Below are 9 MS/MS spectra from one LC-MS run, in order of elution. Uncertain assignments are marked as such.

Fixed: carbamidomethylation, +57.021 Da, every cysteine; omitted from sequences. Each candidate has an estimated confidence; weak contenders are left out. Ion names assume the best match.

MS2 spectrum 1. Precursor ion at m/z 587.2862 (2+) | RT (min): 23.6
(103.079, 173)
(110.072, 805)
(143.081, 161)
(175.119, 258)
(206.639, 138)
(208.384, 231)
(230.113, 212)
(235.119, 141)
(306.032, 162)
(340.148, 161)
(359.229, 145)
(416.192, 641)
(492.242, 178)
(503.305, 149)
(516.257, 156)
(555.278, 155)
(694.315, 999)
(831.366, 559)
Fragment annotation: 175.12 [y1 +R]; 492.24 [y4 +TSE]; 694.32 [y5 +W(ox)]; 831.37 [y6 +H]; 416.19 [y6++]; 516.26 [y8++ +SL]; 143.08 [b2 +AA]; 230.11 [b3 +S]; 110.07 [imm. H]
Proposed sequence: AASLHW(ox)TSER - 0.75

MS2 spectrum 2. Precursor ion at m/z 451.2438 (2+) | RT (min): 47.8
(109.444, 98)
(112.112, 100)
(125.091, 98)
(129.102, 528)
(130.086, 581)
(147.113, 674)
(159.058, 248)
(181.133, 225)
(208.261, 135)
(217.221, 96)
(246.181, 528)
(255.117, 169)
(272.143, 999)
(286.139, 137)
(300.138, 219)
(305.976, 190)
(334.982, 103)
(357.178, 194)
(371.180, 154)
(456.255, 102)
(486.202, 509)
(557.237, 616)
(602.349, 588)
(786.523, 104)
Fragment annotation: 147.11 [y1 +K]; 246.18 [y2 +V]; 602.35 [y6]; 300.14 [b2 +(+26)-CL]; 371.18 [b3 +A]; 486.20 [b4 +D]; 557.24 [b5 +A]; 129.10 [y1-H2O]; 130.09 [y1-NH3]; 159.06 [a1]; 272.14 [a2]; 286.14 [DAV internal]; 357.18 [ADAV internal]
Proposed sequence: (+26)-CLADAVVK - 0.90
Mods: an acetaldehyde adduct on the N-terminus; Explained intensity: 81%; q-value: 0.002

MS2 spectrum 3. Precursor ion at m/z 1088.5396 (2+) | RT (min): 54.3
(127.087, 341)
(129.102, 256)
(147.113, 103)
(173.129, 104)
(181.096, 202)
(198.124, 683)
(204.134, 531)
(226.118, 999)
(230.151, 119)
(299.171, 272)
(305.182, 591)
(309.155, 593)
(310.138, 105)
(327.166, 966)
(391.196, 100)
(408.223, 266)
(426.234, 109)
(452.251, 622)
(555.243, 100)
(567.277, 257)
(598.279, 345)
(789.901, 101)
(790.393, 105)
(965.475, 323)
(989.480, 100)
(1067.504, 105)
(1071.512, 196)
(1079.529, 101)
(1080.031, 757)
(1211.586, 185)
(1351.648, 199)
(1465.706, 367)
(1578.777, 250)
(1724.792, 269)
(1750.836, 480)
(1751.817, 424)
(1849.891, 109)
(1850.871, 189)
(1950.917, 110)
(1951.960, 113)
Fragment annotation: 147.11 [y1 +K]; 204.13 [y2 +G]; 305.18 [y3 +T]; 452.25 [y4 +F]; 567.28 [y5 +D]; 965.48 [y9]; 1351.65 [y12 +TER]; 1465.71 [y13 +N]; 1578.78 [y14 +I]; 789.90 [y14++]; 1750.84 [y16 +GD]; 1849.89 [y17 +V]; 226.12 [b2 +(+26)-QA]; 327.17 [b3 +T]; 426.23 [b4 +V]; 598.28 [b6 +GD]; 1211.59 [b11]; 129.10 [y1-H2O]; 309.16 [b3-H2O]; 310.14 [b3-NH3]; 408.22 [b4-H2O]; 127.09 [a1]; 198.12 [a2]; 299.17 [a3]; 1079.53 [precursor-H2O++]; 1080.03 [precursor-NH3++]
Proposed sequence: (+26)-QATVGDINTERPGMLDFTGK - 0.90
Mods: an acetaldehyde adduct on the N-terminus; Explained intensity: 82%; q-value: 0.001

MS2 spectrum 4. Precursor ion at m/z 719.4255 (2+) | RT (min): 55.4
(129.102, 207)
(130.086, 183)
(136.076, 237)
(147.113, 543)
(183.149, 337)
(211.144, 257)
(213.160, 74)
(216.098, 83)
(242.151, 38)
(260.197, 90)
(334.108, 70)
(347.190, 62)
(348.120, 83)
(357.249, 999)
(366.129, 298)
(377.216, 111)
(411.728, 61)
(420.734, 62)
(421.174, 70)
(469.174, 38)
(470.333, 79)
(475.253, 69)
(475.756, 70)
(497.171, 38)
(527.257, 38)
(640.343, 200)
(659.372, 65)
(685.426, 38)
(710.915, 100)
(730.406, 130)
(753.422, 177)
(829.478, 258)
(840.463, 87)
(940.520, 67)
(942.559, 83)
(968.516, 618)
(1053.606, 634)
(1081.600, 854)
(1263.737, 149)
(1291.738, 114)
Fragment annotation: 147.11 [y1 +K]; 260.20 [y2 +I]; 357.25 [y3 +P]; 470.33 [y4 +L]; 685.43 [y6 +SQ]; 527.26 [b4]; 640.34 [b5 +I]; 753.42 [b6 +L]; 377.22 [b6++]; 840.46 [b7 +S]; 420.73 [b7++]; 968.52 [b8 +Q]; 1081.60 [b9 +L]; 1291.74 [b11 +PI]; 129.10 [y1-H2O]; 130.09 [y1-NH3]; 411.73 [b7-H2O++]; 475.76 [b8-H2O++]; 940.52 [a8]; 1053.61 [a9]; 1263.74 [a11]; 710.92 [precursor-NH3++]; 183.15 [LP-CO internal]; 211.14 [LP internal]; 216.10 [SQ internal]; 242.15 [QL internal]
Proposed sequence: (ac)-RAQEILSQLPIK - 0.40

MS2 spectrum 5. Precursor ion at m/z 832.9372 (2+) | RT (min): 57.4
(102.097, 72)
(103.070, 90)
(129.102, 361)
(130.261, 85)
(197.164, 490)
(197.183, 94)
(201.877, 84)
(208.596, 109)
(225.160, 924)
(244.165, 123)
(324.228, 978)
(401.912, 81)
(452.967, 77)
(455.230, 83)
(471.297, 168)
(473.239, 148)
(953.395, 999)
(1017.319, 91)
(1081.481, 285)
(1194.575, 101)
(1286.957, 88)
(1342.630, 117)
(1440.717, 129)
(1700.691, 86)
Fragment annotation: 953.40 [y7]; 1081.48 [y8 +K]; 1194.58 [y9 +I]; 1440.72 [y11 +VF]; 225.16 [b2 +(+26)-VV]; 324.23 [b3 +V]; 471.30 [b4 +F]; 197.16 [a2]
Proposed sequence: (+26)-VVVFIKPTCPYCR - 0.35

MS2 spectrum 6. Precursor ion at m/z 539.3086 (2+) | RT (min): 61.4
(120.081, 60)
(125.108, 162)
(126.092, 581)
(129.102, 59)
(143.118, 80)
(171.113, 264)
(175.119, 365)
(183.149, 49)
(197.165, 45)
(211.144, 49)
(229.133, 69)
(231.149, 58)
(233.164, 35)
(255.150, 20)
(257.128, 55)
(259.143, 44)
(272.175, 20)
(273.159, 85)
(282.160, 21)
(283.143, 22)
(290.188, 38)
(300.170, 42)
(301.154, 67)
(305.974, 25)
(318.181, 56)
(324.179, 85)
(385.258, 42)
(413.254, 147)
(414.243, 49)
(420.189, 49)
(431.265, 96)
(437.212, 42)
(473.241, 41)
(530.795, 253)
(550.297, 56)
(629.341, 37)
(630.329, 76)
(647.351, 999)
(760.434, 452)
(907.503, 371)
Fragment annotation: 175.12 [y1 +R]; 437.21 [y3 +FD]; 550.30 [y4 +L]; 647.35 [y5 +P]; 324.18 [y5++]; 760.43 [y6 +L]; 907.50 [y7 +F]; 171.11 [b1 +(ac)-K]; 318.18 [b2 +F]; 431.27 [b3 +L]; 420.19 [y3-NH3]; 629.34 [y5-H2O]; 630.33 [y5-NH3]; 300.17 [b2-H2O]; 301.15 [b2-NH3]; 413.25 [b3-H2O]; 414.24 [b3-NH3]; 143.12 [a1]; 290.19 [a2]; 530.80 [precursor-NH3++]; 183.15 [LP-CO internal]; 211.14 [LP internal]; 473.24 [PLFD internal]; 120.08 [imm. F]
Proposed sequence: (ac)-KFLPLFDR - 0.90
Mods: acetylation on the N-terminus; Chemical formula: C53H80N12O12; Explained intensity: 74%; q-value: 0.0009

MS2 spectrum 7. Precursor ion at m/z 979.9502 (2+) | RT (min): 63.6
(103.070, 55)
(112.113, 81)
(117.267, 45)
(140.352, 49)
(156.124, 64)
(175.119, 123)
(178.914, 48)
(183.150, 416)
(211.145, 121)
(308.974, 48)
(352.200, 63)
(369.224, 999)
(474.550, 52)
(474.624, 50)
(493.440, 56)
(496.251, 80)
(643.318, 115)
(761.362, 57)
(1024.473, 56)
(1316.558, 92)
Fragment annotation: 175.12 [y1 +R]; 369.22 [y3 +PP]; 1024.47 [y8]; 211.15 [b2 +(+26)-AL]; 496.25 [b5 +GNN]; 643.32 [b6 +F]; 352.20 [y3-NH3]; 183.15 [a2]
Proposed sequence: (+26)-ALGNNFYEYYVDDPPR - 0.40

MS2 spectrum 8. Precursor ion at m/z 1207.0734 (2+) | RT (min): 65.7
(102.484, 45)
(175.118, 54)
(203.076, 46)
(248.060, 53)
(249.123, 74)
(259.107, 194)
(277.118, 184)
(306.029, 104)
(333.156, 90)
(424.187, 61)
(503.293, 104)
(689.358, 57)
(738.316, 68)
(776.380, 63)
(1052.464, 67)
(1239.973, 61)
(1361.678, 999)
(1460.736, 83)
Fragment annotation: 175.12 [y1 +R]; 503.29 [y4 +QVT]; 689.36 [y6 +AD]; 776.38 [y7 +S]; 1361.68 [y12]; 1460.74 [y13 +V]; 277.12 [b2 +(ac)-YA]; 424.19 [b3 +F]; 738.32 [b6 +GQE]; 1052.46 [b9 +TNV]; 259.11 [b2-H2O]; 249.12 [a2]; 333.16 [FGQ internal]
Proposed sequence: (ac)-YAFGQETNVPLNNFSADQVTR - 0.40

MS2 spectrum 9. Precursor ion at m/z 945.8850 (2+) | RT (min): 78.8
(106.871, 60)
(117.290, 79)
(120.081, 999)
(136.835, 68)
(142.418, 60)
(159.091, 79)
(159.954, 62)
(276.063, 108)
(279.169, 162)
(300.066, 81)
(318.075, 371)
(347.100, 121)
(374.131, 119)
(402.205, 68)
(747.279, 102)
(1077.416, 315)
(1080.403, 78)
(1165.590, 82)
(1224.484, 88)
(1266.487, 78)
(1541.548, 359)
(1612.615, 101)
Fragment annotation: 279.17 [y2 +FL]; 318.08 [b2 +(ac)-DC]; 1080.40 [b8]; 1266.49 [b9 +W]; 1541.55 [b11 +CD]; 1612.62 [b12 +A]; 300.07 [b2-H2O]; 276.06 [CD internal]; 347.10 [CDA internal]; 120.08 [imm. F]; 159.09 [imm. W]
Proposed sequence: (ac)-DCFGCLREWCDAFL - 0.35

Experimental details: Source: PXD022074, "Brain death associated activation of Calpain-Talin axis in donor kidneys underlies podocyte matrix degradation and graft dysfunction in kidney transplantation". The sample is from Homo sapiens. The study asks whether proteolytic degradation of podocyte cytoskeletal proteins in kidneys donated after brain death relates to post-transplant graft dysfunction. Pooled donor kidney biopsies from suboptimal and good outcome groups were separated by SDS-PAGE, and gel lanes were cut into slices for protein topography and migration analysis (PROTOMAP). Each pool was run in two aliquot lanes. Recorded for this sample: run type: fraction series; material: kidney cortex biopsy, pooled; fraction: gel slice 24. The peptides come from proteins digested with trypsin. Measurements were performed with Q Exactive HF as the instrument.